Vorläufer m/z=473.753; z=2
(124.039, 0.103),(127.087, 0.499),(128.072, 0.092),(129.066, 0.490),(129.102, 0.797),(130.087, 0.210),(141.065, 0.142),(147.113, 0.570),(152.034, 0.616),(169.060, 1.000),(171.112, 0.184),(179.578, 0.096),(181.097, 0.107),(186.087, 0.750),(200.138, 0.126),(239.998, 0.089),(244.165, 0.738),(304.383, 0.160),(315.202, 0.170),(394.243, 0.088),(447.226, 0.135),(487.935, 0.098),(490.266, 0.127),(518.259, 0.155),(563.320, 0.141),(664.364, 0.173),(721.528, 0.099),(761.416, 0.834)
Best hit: GQPTTFAPK (prob. 99%)
From protein: peptidylprolyl isomerase (PCOR1329_LOCUS9014, A0ABN9QC36) | Observed mass: 945.491 Da | Residues whose order the peaks leave open: G1-Q2, T5-F6
Fragment annotation: 169.060 b2-NH3; 761.416 y7; 129.102 y1-H2O; 186.087 b2; 244.165 y2; 147.113 y1; 130.087 y1-NH3; 664.364 y6; 315.202 y3; 518.259 internal PTTFA; 563.320 y5; 447.226 internal PTTF

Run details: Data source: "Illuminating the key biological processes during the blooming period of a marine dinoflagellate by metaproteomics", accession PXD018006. Sample: Prorocentrum donghaiense. Sample details: material: cells (field phytoplankton); setting: coastal sea, dinoflagellate bloom area; extract: tryptic peptides, high-pH reversed-phase fraction. The digestion used trypsin. The measurements used Q Exactive HF as the mass spectrometer and HCD for fragmentation.